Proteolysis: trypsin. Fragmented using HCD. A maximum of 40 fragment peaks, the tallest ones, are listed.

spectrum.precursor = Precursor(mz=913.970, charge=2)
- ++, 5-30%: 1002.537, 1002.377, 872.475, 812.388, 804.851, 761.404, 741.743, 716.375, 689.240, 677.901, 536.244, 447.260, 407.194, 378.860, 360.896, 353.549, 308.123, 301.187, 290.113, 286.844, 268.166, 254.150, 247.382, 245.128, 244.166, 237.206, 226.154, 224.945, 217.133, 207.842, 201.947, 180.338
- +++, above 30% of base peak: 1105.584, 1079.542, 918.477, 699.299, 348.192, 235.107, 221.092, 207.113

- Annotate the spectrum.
  407.194  y3
536.244  y4
699.299  y5
812.388  y6
1079.542  y9
235.107  b2
348.192  b3
447.260  b4
207.113  a2
268.166  internal PGI

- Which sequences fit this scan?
    SFIVATEPGILYEMEK 0.99

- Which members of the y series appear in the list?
  y3, y4, y5, y6 and y9.

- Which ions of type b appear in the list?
  b2, b3 and b4.